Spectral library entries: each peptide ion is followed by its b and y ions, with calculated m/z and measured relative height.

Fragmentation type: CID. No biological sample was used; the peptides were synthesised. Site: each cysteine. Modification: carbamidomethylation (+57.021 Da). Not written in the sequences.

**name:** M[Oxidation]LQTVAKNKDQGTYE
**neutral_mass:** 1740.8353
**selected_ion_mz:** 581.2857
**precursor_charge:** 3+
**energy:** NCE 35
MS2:
261.127 [8] (b2),
311.124 [14] (y2),
389.185 [12] (b3),
412.171 [2] (y3),
451.742 [6] (b8 2+),
469.193 [4] (y4),
477.712 [4] (y8 2+),
490.233 [6] (b4),
515.789 [10] (b9 2+),
541.759 [12] (y9 2+),
573.303 [58] (b10 2+),
589.301 [6] (b5),
597.251 [10] (y5),
626.812 [14] (y11 2+),
637.332 [10] (b11 2+),
660.339 [8] (b6),
665.843 [2] (b12 2+),
677.336 [48] (y12 2+),
712.278 [6] (y6),
716.367 [32] (b13 2+),
741.365 [88] (y13 2+),
788.433 [20] (b7),
797.907 [100] (y14 2+),
902.476 [6] (b8),
954.416 [6] (y8)

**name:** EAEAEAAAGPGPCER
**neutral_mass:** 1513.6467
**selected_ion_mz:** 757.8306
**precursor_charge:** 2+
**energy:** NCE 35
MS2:
330.130 [2] (b3),
401.167 [2] (b4),
530.209 [3] (b5),
561.245 [8] (y4),
593.269 [1] (y12 2+),
601.246 [7] (b6),
618.266 [3] (y5),
657.791 [3] (y13 2+),
672.284 [17] (b7),
693.309 [1] (y14 2+),
715.319 [66] (y6),
743.321 [31] (b8),
772.341 [100] (y7),
800.342 [34] (b9),
843.378 [34] (y8),
897.395 [1] (b10),
914.415 [18] (y9),
954.416 [6] (b11),
985.452 [14] (y10),
1114.495 [4] (y11),
1185.532 [2] (y12),
1211.500 [1] (b13),
1340.542 [2] (b14)

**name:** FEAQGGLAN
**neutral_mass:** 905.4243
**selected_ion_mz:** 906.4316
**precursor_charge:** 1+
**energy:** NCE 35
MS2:
277.118 [2] (b2),
348.155 [6] (b3),
431.225 [6] (y5),
476.214 [5] (b4),
533.235 [2] (b5),
559.283 [12] (y6),
590.257 [5] (b6),
630.321 [20] (y7),
703.341 [44] (b7),
759.363 [2] (y8),
774.378 [100] (b8)

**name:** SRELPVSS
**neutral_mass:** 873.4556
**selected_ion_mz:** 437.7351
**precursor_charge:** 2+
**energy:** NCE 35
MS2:
193.082 [36] (y2),
292.150 [3] (y3),
341.698 [5] (b6 2+),
385.214 [92] (b7 2+),
389.203 [32] (y4),
394.219 [1] (y7 2+),
486.267 [40] (b4),
583.320 [2] (b5),
682.388 [100] (b6),
769.420 [27] (b7)

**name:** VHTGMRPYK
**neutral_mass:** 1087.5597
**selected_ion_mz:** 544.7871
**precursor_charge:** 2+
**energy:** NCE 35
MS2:
237.135 [53] (b2),
338.182 [9] (b3),
407.229 [9] (y3),
471.734 [47] (b8 2+),
495.253 [47] (y8 2+),
526.244 [88] (b5),
563.330 [14] (y4),
682.345 [9] (b6),
694.370 [5] (y5),
751.392 [33] (y6),
852.440 [100] (y7),
942.461 [7] (b8)

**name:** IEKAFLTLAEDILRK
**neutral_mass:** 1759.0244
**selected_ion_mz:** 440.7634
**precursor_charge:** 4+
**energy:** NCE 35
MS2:
147.113 [2] (y1),
215.475 [11] (y5 3+),
243.134 [11] (b2),
265.195 [69] (y4 2+),
295.171 [3] (b5 2+),
303.214 [3] (y2),
319.862 [8] (y8 3+),
322.708 [12] (y5 2+),
351.713 [12] (b6 2+),
353.545 [17] (y9 3+),
371.229 [3] (b3),
387.229 [8] (y6 2+),
391.240 [6] (y10 3+),
402.237 [9] (b7 2+),
416.298 [14] (y3),
422.748 [100] (y7 2+),
458.779 [3] (b8 2+),
479.290 [59] (y8 2+),
494.297 [5] (b9 2+),
506.640 [28] (y13 3+),
529.382 [88] (y4),
538.647 [5] (b14 3+),
549.654 [59] (y14 3+),
558.819 [5] (b10 2+),
586.356 [11] (y10 2+),
589.334 [11] (b5),
616.332 [14] (b11 2+),
644.409 [5] (y5),
659.890 [2] (y11 2+),
695.409 [14] (y12 2+),
702.419 [9] (b6),
773.452 [2] (y6),
803.466 [5] (b7),
844.489 [3] (y7)

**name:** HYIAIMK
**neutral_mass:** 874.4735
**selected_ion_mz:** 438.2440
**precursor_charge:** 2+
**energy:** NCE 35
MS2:
147.113 [23] (y1),
231.641 [1] (y4 2+),
243.129 [6] (b4 2+),
278.153 [28] (y2),
288.183 [6] (y5 2+),
301.130 [67] (b2),
365.191 [4] (b6 2+),
369.715 [10] (y6 2+),
391.237 [6] (y3),
414.214 [19] (b3),
462.274 [13] (y4),
485.251 [27] (b4),
575.359 [100] (y5),
598.335 [61] (b5),
729.375 [61] (b6),
738.422 [88] (y6)